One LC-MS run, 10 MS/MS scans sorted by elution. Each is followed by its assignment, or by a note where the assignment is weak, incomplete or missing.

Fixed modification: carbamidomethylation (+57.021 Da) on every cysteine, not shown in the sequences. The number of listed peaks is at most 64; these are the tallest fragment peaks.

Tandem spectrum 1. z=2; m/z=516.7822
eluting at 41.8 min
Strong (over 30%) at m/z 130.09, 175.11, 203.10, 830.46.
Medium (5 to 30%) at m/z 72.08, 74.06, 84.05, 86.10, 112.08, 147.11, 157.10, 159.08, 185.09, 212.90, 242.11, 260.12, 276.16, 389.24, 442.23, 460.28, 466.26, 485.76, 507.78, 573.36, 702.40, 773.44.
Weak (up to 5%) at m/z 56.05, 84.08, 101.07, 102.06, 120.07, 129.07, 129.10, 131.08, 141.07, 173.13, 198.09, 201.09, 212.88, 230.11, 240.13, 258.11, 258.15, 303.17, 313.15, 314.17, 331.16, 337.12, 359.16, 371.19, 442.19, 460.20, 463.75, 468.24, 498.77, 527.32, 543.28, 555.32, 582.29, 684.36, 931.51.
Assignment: TTGAELAIEK (99%)
Mass error: -0.0 ppm | Intensity explained: 83% | From protein: alcohol dehydrogenase (CNAG_07745, J9VTL4) | Location: 81-90 | Observed mass: 1031.550 Da | Order not fixed by the main ion series: none
Matched peaks: y1 +K at 147.11, y2 +E at 276.16, y3 +I at 389.24, y4 +A at 460.28, y5 +L at 573.36, y6 +E at 702.40, y7 +A at 773.44, y8 +G at 830.46, y9 +T at 931.51, y9++ at 466.26, b2 +TT at 203.10, b3 +G at 260.12, b4 +A at 331.16, b5 +E at 460.20, y1-H2O at 129.10, y1-NH3 at 130.09, y2-H2O at 258.15, b2-H2O at 185.09, b3-H2O at 242.11, b4-H2O at 313.15, b5-H2O at 442.19, a1 at 74.06, a2 at 175.11, a4 at 303.17, p-H2O++ at 507.78, internal GA-CO at 101.07, internal GA at 129.07, internal TG-CO at 131.08, internal TG-H2O at 141.07, internal TG at 159.08, internal AE at 201.09, internal TGA at 230.11, internal GAE at 258.11, internal AEL at 314.17, internal TGAE at 359.16, internal GAEL at 371.19, Imm-E-H2O at 84.05, Imm-K-NH3 at 84.08, Imm-L/I at 86.10, Imm-E at 102.06

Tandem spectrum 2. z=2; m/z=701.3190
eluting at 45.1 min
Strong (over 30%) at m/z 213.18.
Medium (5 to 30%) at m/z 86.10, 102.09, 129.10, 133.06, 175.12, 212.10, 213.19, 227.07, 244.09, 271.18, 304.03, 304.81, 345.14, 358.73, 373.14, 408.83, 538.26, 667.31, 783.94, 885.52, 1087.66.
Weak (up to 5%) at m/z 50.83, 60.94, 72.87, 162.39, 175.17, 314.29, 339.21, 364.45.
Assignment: DQESFKESFER (99%)
Mass error: +1.9 ppm | Intensity explained: 26% | From protein: Pyruvate carboxylase (CNAG_05907, J9VP17) | Location: 226-236 | Observed mass: 1400.623 Da | Order not fixed by the main ion series: D1-Q2, S4-K6, S8-E10
Matched peaks: y1 +R at 175.12, y4 +SFE at 538.26, y5 +E at 667.31, b2 +DQ at 244.09, b3 +E at 373.14, b2-NH3 at 227.07, a3 at 345.14

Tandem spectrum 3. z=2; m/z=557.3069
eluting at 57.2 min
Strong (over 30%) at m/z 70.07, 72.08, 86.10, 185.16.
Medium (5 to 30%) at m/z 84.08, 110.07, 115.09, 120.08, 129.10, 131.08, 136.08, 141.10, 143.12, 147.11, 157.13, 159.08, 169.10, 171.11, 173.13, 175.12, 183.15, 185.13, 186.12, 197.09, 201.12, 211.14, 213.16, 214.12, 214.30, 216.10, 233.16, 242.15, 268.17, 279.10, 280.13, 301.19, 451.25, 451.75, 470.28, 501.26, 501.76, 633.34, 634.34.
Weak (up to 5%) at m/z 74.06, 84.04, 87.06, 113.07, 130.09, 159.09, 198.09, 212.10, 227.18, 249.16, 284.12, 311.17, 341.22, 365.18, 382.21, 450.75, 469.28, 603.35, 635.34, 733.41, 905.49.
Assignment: VNPAVAAAMAAK (90%)
Mass error: -1.8 ppm | Intensity explained: 32% | From protein: 40S ribosomal protein S26 (CNAG_05525, J9VZT6) | Location: 114-125 | Observed mass: 1112.599 Da | Order not fixed by the main ion series: V1-N2, A6-A11
Matched peaks: y1 +K at 147.11, y7 at 633.34, y10++ +PAV at 450.75, b2 +VN at 214.12, b3 +P at 311.17, b4 +A at 382.21, y1-H2O at 129.10, y1-NH3 at 130.09, y2-NH3 at 201.12, b2-NH3 at 197.09, b4-NH3 at 365.18, a2 at 186.12, internal AVA at 242.15, internal PAV at 268.17, Imm-P at 70.07, Imm-V at 72.08, Imm-K-NH3 at 84.08, Imm-N at 87.06

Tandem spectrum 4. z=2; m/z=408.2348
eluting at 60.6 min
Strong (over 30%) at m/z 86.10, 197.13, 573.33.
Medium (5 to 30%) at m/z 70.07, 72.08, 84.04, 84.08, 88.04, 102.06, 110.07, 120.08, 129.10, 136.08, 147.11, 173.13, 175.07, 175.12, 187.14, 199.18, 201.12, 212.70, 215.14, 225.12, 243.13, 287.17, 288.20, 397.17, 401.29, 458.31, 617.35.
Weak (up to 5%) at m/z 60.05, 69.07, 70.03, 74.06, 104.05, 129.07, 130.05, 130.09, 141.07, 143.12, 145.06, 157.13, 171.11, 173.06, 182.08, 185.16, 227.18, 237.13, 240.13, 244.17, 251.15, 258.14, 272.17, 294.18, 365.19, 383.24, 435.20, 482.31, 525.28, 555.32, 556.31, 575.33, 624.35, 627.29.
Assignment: ELDGLLR (98%)
Mass error: +0.2 ppm | Intensity explained: 53% | From protein: Proteasome subunit beta (CNAG_01957, J9VUK6) | Location: 111-117 | Observed mass: 814.455 Da | Order not fixed by the main ion series: E1-L2
Matched peaks: y1 +R at 175.12, y2 +L at 288.20, y3 +L at 401.29, y4 +G at 458.31, y5 +D at 573.33, y5++ at 287.17, b2 +EL at 243.13, y5-H2O at 555.32, y5-NH3 at 556.31, b2-H2O at 225.12, b4-H2O at 397.17, a1 at 102.06, a2 at 215.14, internal GL-CO at 143.12, internal DG-CO at 145.06, internal GL at 171.11, internal DG at 173.06, internal LL-CO at 199.18, internal LL at 227.18, Imm-E-H2O at 84.04, Imm-L/I at 86.10, Imm-D at 88.04

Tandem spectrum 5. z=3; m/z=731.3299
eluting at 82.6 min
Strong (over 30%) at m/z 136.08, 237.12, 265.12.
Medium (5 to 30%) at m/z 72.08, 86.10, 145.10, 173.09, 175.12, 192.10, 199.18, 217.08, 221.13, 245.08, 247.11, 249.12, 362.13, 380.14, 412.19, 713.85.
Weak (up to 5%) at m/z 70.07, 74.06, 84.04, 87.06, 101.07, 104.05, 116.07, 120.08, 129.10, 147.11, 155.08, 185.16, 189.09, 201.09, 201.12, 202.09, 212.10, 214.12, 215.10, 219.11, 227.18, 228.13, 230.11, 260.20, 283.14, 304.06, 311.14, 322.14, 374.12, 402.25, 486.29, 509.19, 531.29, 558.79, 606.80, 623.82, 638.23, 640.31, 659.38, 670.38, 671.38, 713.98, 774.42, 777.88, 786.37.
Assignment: YTDEEQFYNDIDKEVQR (99%)
Mass error: -1.2 ppm | Intensity explained: 64% | From protein: NAD dependent epimerase/dehydratase (CNAG_02673, J9VN50) | Location: 340-356 | Observed mass: 2190.968 Da | Order not fixed by the main ion series: Y1-T2, N9-I11, V15-Q16
Matched peaks: y1 +R at 175.12, y3 +VQ at 402.25, y4 +E at 531.29, y5 +K at 659.38, y6 +D at 774.42, y9++ +NDI at 558.79, y10++ +Y at 640.31, y11++ +F at 713.85, y12++ +Q at 777.88, b2 +YT at 265.12, b3 +D at 380.14, b4 +E at 509.19, b5 +E at 638.23, b2-H2O at 247.11, b3-H2O at 362.13, a2 at 237.12, internal TD-CO at 189.09, internal TD at 217.08, internal VQ at 228.13, internal DE at 245.08, internal FY-CO at 283.14, internal FY at 311.14, internal DEE at 374.12, Imm-V at 72.08, Imm-T at 74.06, Imm-E-H2O at 84.04, Imm-L/I at 86.10, Imm-N at 87.06, Imm-Q at 101.07, Imm-F at 120.08, Imm-Y at 136.08

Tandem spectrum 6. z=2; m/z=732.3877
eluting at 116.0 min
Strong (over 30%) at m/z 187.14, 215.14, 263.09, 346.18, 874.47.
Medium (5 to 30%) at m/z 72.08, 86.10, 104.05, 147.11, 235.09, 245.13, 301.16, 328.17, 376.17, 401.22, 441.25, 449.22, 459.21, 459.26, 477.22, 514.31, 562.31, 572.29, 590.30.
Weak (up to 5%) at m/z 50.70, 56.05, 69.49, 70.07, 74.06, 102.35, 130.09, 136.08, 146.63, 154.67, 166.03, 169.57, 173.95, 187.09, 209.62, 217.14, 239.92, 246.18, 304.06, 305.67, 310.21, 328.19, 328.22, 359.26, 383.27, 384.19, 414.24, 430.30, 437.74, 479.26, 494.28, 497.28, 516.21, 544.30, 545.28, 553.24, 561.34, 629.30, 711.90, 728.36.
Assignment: TLMMLPTDMALVK (99%)
Mass error: +0.7 ppm | Intensity explained: 84% | From protein: Cytochrome c peroxidase, mitochondrial (CCP1, Q6URB0) | Location: 315-327 | Observed mass: 1462.761 Da | Order not fixed by the main ion series: T1-L2, P6-D8
Matched peaks: y1 +K at 147.11, y2 +V at 246.18, y3 +L at 359.26, y4 +A at 430.30, y5 +M at 561.34, y8 +PTD at 874.47, y8++ at 437.74, y9++ +L at 494.28, b2 +TL at 215.14, b3 +M at 346.18, b4 +M at 477.22, b5 +L at 590.30, y1-NH3 at 130.09, b3-H2O at 328.17, b4-H2O at 459.21, b5-H2O at 572.29, a1 at 74.06, a2 at 187.14, a4 at 449.22, a5 at 562.31, internal LM-CO at 217.14, internal MM-CO at 235.09, internal LM at 245.13, internal MM at 263.09, internal LMM at 376.17, internal PTDMA at 516.21, internal PTDMAL at 629.30, Imm-P at 70.07, Imm-V at 72.08, Imm-L/I at 86.10, Imm-M at 104.05

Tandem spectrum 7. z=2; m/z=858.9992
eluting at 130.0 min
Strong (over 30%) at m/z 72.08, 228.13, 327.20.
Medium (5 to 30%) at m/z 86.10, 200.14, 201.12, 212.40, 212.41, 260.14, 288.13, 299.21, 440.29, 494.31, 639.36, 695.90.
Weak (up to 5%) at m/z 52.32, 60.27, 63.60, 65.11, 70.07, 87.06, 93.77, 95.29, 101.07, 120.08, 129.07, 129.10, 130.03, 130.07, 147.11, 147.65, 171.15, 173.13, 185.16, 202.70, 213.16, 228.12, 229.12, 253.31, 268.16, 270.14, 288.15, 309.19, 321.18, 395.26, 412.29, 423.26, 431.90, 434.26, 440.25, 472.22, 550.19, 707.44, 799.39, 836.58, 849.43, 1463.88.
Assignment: NLVLPGISQFTILSSK (90%)
Mass error: +1.0 ppm | Intensity explained: 74% | From protein: NEDD8-activating enzyme E1 regulatory subunit (CNAG_06219, J9VVH1) | Location: 81-96 | Observed mass: 1715.984 Da | Order not fixed by the main ion series: N1-L2, P5-I7, S8-I12
Matched peaks: y1 +K at 147.11, y3 +SS at 321.18, y4 +L at 434.26, y12++ at 639.36, y13++ +L at 695.90, b2 +NL at 228.13, b3 +V at 327.20, b4 +L at 440.29, b7 +PGI at 707.44, y1-H2O at 129.10, b3-H2O at 309.19, b4-NH3 at 423.26, a1 at 87.06, a2 at 200.14, a3 at 299.21, a4 at 412.29, internal IS-CO at 173.13, internal LV-CO at 185.16, internal IS at 201.12, internal LV at 213.16, internal LPG at 268.16, Imm-P at 70.07, Imm-V at 72.08, Imm-L/I at 86.10, Imm-Q at 101.07, Imm-F at 120.08

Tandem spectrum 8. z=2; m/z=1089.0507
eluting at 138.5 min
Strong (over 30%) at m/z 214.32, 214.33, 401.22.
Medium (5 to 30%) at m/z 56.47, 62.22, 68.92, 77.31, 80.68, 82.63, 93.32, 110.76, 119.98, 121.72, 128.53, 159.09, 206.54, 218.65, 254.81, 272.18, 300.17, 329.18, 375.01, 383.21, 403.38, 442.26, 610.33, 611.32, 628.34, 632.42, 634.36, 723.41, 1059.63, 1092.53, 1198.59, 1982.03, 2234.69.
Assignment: WITINLPEGENFEPNYLK (60%)
Observed mass: 2176.087 Da
Matched peaks: y5 at 634.36, b2 +WI at 300.17, b3 +T at 401.22, b5 +IN at 628.34, b3-H2O at 383.21, b5-H2O at 610.33, b5-NH3 at 611.32, b6-H2O at 723.41, a2 at 272.18, internal TIN at 329.18, internal ITIN at 442.26, Imm-W at 159.09

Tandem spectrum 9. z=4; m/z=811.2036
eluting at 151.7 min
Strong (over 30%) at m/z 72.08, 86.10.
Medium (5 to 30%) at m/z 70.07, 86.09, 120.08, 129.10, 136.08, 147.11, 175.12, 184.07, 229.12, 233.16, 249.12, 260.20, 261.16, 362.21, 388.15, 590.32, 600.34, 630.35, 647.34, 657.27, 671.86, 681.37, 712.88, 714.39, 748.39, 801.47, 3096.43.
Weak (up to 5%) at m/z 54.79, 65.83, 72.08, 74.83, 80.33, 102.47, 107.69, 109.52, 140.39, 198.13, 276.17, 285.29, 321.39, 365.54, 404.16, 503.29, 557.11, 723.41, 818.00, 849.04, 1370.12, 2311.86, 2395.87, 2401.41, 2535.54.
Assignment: KLSETTITKLVEVLPELVGGSADLTGSNLTR (60%)
Observed mass: 3240.785 Da
Matched peaks: y1 +R at 175.12, y2 +T at 276.17, y4 +NL at 503.29, y5 +S at 590.32, y6 +G at 647.34, y7 +T at 748.39, internal VE at 229.12, Imm-P at 70.07, Imm-V at 72.08, Imm-L/I at 86.10

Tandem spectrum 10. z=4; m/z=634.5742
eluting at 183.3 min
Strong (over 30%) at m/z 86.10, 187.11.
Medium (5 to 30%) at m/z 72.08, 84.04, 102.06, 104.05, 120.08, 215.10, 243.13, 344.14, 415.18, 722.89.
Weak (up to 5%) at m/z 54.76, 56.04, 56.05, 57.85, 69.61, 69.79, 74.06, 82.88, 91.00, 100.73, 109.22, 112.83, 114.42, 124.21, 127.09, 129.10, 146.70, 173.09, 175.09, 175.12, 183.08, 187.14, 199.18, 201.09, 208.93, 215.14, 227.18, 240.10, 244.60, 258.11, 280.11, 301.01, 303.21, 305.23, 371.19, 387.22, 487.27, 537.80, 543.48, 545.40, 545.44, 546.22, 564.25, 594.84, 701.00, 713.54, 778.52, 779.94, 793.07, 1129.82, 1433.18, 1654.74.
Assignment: DVEAMGDFLLEQLTSLGVNAEKR (90%)
Mass error: -0.4 ppm | Intensity explained: 76% | From protein: Glutamate carboxypeptidase (CNAG_00176, J9VDE9) | Location: 39-61 | Observed mass: 2534.268 Da | Order not fixed by the main ion series: D1-V2, G6-L10, E11-L13, S15-L16, G17-E21
Matched peaks: y1 +R at 175.12, y2 +K at 303.21, y7++ at 387.22, y9++ +SL at 487.27, y10++ +T at 537.80, y13++ +EQL at 722.89, b2 +DV at 215.10, b3 +E at 344.14, b4 +A at 415.18, b5 +M at 546.22, a2 at 187.11, internal EA-CO at 173.09, internal EA-H2O at 183.08, internal LT-CO at 187.14, internal LL-CO at 199.18, internal EA at 201.09, internal LT at 215.14, internal LL at 227.18, internal EQ-H2O at 240.10, internal LE at 243.13, internal EQ at 258.11, internal LEQ at 371.19, Imm-V at 72.08, Imm-T at 74.06, Imm-E-H2O at 84.04, Imm-L/I at 86.10, Imm-E at 102.06, Imm-M at 104.05, Imm-F at 120.08

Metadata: The sample comes from Cryptococcus neoformans VNI. Recorded for this sample: strain: clinical isolate 2807 (VNI); material: cytoplasmic protein extract of yeast cells; medium: minimal medium. Proteins were subjected to digestion with trypsin. MS/MS acquired on Q Exactive HF.